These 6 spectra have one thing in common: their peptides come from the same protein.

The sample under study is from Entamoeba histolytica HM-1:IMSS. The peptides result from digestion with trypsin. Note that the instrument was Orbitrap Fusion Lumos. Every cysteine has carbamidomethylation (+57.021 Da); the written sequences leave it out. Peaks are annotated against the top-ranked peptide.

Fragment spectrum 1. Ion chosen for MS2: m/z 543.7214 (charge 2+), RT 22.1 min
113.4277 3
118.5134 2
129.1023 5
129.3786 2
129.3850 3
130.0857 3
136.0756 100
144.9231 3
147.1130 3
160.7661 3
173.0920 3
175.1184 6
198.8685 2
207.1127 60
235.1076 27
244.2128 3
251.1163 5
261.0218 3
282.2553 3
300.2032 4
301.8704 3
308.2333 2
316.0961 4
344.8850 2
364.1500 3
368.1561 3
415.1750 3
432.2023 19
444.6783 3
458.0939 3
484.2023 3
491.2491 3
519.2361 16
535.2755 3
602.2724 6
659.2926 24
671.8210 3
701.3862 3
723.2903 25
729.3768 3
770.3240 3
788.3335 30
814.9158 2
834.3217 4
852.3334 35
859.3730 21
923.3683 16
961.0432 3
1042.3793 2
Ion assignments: 175.1184 y1 +R | 432.2023 y3 +PC | 519.2361 y4 +S | 723.2903 y6 +GM[Oxidation] | 852.3334 y7 +E | 923.3683 y8 +A | 235.1076 b2 +YA | 364.1500 b3 +E | 415.1750 y3-NH3 | 251.1163 y4-H2O^2 | 602.2724 y5-CH4SO | 659.2926 y6-CH4SO | 788.3335 y7-CH4SO | 834.3217 y7-H2O | 859.3730 y8-CH4SO | 207.1127 a2 | 136.0756 Imm-Y
Best candidate: YAEGM[Oxidation]SPCR
Confidence: 99%
Could also be: none

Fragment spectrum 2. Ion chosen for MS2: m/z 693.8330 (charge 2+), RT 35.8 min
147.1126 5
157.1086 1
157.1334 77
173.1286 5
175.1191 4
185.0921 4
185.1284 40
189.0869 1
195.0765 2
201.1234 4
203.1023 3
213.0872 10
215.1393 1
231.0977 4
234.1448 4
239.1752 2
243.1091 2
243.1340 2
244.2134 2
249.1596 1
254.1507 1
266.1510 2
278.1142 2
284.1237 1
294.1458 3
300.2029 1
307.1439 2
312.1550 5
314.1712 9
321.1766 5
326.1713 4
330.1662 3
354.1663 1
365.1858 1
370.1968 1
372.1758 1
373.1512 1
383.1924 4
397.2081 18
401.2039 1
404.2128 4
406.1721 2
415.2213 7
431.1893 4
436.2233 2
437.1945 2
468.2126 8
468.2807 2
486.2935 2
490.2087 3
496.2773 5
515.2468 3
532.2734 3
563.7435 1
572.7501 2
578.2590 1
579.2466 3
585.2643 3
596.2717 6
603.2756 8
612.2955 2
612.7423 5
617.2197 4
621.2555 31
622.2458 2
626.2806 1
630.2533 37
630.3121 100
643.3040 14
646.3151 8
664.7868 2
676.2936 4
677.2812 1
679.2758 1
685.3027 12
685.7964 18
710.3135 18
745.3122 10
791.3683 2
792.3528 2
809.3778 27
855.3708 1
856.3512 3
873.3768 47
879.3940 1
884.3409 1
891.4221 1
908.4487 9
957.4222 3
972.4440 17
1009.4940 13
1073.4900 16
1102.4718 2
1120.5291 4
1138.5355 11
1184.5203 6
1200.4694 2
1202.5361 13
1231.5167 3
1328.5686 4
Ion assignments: 147.1126 y1 +K | 234.1448 y2 +S | 321.1766 y3 +S | 468.2126 y4 +M[Oxidation] | 596.2717 y5 +Q | 710.3135 y6 +N | 873.3768 y7 +Y | 437.1945 y7^2 | 972.4440 y8 +V | 1073.4900 y9 +T | 1202.5361 y10 +E | 185.1284 b2 +AI | 314.1712 b3 +E | 415.2213 b4 +T | 404.2128 y4-CH4SO | 532.2734 y5-CH4SO | 578.2590 y5-H2O | 579.2466 y5-NH3 | 646.3151 y6-CH4SO | 809.3778 y7-CH4SO | 855.3708 y7-H2O | 856.3512 y7-NH3 | 908.4487 y8-CH4SO | 1009.4940 y9-CH4SO | 1138.5355 y10-CH4SO | 1184.5203 y10-H2O | 397.2081 b4-H2O | 496.2773 b5-H2O | 157.1334 a2 | 173.1286 internal TV-CO | 201.1234 internal TV | 203.1023 internal ET-CO | 213.0872 internal ET-H2O | 215.1393 internal IE-CO | 231.0977 internal ET | 243.1091 internal NQ | 243.1340 internal IE | 278.1142 internal YN | 312.1550 internal ETV-H2O | 330.1662 internal ETV | 406.1721 internal YNQ
Best candidate: AIETVYNQM[Oxidation]SSK
Confidence: 99%
Could also be: none

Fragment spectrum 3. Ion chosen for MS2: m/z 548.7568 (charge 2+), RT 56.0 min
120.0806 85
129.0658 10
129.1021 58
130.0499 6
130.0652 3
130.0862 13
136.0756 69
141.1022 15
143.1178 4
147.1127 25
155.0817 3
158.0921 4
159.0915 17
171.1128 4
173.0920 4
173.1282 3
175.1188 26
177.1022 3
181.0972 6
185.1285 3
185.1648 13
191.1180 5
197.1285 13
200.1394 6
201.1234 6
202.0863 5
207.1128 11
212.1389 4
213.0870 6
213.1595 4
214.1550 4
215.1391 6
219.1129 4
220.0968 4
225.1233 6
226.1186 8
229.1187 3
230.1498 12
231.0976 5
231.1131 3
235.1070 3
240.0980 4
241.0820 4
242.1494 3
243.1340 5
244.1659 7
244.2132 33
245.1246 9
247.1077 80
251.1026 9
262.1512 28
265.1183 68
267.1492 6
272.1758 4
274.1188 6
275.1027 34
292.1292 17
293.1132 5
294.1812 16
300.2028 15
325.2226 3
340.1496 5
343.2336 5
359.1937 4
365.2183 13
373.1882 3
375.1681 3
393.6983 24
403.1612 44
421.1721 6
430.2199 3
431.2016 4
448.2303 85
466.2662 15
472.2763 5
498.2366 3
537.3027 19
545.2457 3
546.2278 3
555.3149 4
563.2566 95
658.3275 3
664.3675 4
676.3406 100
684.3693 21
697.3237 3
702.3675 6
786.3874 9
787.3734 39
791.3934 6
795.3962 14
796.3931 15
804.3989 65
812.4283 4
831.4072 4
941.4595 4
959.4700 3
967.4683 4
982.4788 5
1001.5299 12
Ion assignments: 175.1188 y1 +R | 262.1512 y2 +S | 448.2303 y3 +W | 563.2566 y4 +D | 676.3406 y5 +L | 804.3989 y6 +Q | 967.4683 y7 +Y | 293.1132 b2 +EY | 421.1721 b3 +Q | 158.0921 y1-NH3 | 245.1246 y2-NH3 | 430.2199 y3-H2O | 431.2016 y3-NH3 | 545.2457 y4-H2O | 546.2278 y4-NH3 | 658.3275 y5-H2O | 786.3874 y6-H2O | 787.3734 y6-NH3 | 393.6983 y6-H2O^2 | 275.1027 b2-H2O | 403.1612 b3-H2O | 265.1183 a2 | 201.1234 internal LD-CO | 214.1550 internal QL-CO | 229.1187 internal LD | 242.1494 internal QL | 274.1188 internal WS | 292.1292 internal YQ | 136.0756 Imm-Y | 159.0915 Imm-W
Best candidate: EYQLDWSR
Confidence: 99%
Could also be: none
Another precursor seems to contribute: TKIETEEQFATAFK, 3+, precursor 548.28. Ions: 147.1127 y1 | 230.1498 b2 | 294.1812 y2 | 343.2336 b3 | 365.2183 y3 | 466.2662 y4 | 472.2763 b4 | 537.3027 y5 | 684.3693 y6 | 702.3675 b6 | 812.4283 y7 | 831.4072 b7 | 959.4700 b8

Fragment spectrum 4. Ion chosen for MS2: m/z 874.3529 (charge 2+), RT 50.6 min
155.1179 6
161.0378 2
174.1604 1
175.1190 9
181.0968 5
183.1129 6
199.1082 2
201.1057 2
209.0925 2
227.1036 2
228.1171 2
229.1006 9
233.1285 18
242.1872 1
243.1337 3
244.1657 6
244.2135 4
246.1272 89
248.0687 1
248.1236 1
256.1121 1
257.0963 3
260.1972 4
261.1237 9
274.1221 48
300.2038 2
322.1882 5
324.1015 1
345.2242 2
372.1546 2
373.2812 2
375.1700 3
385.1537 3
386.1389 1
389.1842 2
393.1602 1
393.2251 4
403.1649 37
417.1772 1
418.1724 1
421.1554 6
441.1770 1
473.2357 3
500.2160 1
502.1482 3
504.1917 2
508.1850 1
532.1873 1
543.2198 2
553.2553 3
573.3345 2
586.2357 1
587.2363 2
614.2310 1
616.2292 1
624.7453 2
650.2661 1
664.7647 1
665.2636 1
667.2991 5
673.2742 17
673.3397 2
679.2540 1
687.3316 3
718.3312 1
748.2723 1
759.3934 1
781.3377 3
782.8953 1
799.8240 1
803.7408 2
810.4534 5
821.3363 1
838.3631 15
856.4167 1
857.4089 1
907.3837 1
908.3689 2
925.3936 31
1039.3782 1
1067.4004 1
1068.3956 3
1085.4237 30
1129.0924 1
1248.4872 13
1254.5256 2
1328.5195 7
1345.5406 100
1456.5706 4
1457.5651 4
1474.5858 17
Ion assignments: 175.1190 y1 +R | 322.1882 y2 +F | 393.2251 y3 +A | 553.2553 y4 +C | 667.2991 y5 +N | 781.3377 y6 +N | 838.3631 y7 +G | 925.3936 y8 +S | 1085.4237 y9 +C | 543.2198 y9^2 | 1248.4872 y10 +Y | 624.7453 y10^2 | 1345.5406 y11 +P | 673.2742 y11^2 | 1474.5858 y12 +E | 274.1221 b2 +CL | 403.1649 b3 +E | 500.2160 b4 +P | 650.2661 y5-NH3 | 821.3363 y7-NH3 | 907.3837 y8-H2O | 908.3689 y8-NH3 | 1068.3956 y9-NH3 | 616.2292 y10-NH3^2 | 1328.5195 y11-NH3 | 664.7647 y11-NH3^2 | 1456.5706 y12-H2O | 1457.5651 y12-NH3 | 256.1121 b2-H2O | 385.1537 b3-H2O | 246.1272 a2 | 375.1700 a3 | 199.1082 internal EP-CO | 209.0925 internal EP-H2O | 227.1036 internal EP | 233.1285 internal PY-CO | 243.1337 internal LE | 248.0687 internal CS | 261.1237 internal PY | 324.1015 internal YC | 421.1554 internal PYC | 508.1850 internal PYCS | 679.2540 internal PYCSGN | 665.2636 y11-NH3^2 iso1
Best candidate: CLEPYCSGNNCAFR
Confidence: 99%
Could also be: none

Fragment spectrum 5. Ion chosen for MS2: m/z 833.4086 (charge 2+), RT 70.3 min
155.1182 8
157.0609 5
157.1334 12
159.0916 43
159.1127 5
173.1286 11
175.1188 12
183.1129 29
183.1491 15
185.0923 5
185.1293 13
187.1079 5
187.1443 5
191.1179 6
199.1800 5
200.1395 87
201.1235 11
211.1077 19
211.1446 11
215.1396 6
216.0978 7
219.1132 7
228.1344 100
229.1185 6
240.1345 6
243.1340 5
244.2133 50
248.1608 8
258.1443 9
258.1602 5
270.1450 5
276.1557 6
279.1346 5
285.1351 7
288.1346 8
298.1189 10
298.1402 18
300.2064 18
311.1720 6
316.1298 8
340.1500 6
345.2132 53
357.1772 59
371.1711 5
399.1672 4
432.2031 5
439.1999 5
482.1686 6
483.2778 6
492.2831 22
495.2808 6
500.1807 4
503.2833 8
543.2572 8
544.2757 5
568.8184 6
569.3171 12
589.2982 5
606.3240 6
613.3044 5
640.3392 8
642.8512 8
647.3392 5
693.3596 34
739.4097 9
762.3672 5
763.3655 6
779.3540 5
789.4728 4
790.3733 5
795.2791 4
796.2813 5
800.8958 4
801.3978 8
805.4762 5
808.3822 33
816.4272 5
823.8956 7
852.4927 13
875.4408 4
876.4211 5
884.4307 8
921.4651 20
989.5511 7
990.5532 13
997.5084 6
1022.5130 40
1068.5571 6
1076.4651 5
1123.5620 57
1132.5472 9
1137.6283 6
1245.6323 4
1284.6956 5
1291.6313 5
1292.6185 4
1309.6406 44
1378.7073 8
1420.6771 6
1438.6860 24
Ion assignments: 248.1608 y2 +TK | 345.2132 y3 +P | 492.2831 y4 +F | 606.3240 y5 +N | 693.3596 y6 +S | 808.3822 y7 +D | 921.4651 y8 +I | 1022.5130 y9 +T | 1123.5620 y10 +T | 1309.6406 y11 +W | 1438.6860 y12 +E | 228.1344 b2 +NL | 357.1772 b3 +E | 543.2572 b4 +W | 589.2982 y5-NH3 | 790.3733 y7-H2O | 1291.6313 y11-H2O | 1292.6185 y11-NH3 | 1420.6771 y12-H2O | 211.1077 b2-NH3 | 340.1500 b3-NH3 | 200.1395 a2 | 187.1443 internal TI-CO | 201.1235 internal ID-CO | 215.1396 internal TI | 229.1185 internal ID | 243.1340 internal LE | 288.1346 internal WT | 298.1189 internal EW-H2O | 316.1298 internal EW | 159.0916 Imm-W
Best candidate: NLEWTTIDSNFPTK
Confidence: 99%
Could also be: none

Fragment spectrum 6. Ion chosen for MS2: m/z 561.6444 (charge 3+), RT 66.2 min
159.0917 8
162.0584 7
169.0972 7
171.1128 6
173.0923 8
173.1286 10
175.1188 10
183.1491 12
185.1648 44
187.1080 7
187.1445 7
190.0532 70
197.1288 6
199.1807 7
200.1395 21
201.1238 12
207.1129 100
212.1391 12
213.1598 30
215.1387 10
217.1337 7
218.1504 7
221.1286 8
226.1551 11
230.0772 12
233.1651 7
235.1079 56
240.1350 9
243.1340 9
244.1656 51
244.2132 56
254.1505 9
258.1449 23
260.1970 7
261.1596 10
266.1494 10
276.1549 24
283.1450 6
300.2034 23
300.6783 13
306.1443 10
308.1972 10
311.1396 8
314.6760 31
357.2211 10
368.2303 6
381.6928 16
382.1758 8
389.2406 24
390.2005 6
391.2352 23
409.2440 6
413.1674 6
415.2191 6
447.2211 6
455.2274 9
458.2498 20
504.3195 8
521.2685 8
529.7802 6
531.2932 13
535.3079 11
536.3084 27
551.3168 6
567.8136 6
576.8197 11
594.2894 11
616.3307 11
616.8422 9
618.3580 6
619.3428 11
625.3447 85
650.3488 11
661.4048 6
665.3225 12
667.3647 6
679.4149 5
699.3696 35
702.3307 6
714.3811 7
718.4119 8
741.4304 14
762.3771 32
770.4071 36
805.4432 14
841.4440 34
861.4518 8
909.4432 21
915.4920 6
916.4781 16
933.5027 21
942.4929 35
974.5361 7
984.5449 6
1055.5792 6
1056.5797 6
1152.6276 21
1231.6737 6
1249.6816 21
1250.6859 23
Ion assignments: 276.1549 y2 +EK | 389.2406 y3 +L | 536.3084 y4 +F | 699.3696 y5 +Y | 770.4071 y6 +A | 841.4440 y7 +A | 942.4929 y8 +T | 1055.5792 y9 +L | 1152.6276 y10 +P | 576.8197 y10^2 | 1249.6816 y11 +P | 625.3447 y11^2 | 235.1079 b2 +YA | 306.1443 b3 +A | 531.2932 b5 +KP | 266.1494 b5^2 | 314.6760 b6^2 +P | 741.4304 b7 +L | 984.5449 b10 +TAA | 258.1449 y2-H2O | 567.8136 y10-H2O^2 | 1231.6737 y11-H2O | 207.1129 a2 | 173.0923 internal TA | 187.1445 internal LT-CO | 197.1288 internal LT-H2O | 200.1395 internal AK | 215.1387 internal LT | 226.1551 internal KP | 233.1651 internal FL-CO | 243.1340 internal LE | 261.1596 internal FL | 283.1450 internal YF-CO | 308.1972 internal PPL | 311.1396 internal YF | 368.2303 internal AAKP | 382.1758 internal AYF | 390.2005 internal FLE | 409.2440 internal PPLT | 551.3168 internal PPLTAA | 1056.5797 y9 iso1 | 1250.6859 y11 iso1
Best candidate: YAAKPPLTAAYFLEK
Confidence: 99%
Could also be: none

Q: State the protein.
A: Gal/GalNAc lectin heavy subunit, putative (EHI_046650, C4M7A1).

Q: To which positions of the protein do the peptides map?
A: NLEWTTIDSNFPTK (62-75), EYQLDWSR (113-120), YAAKPPLTAAYFLEK (141-155), YAEGMSPCR (163-171), AIETVYNQMSSK (290-301), CLEPYCSGNNCAFR (464-477).

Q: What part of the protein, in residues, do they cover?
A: Together they cover 72 out of 1207 residues (6%).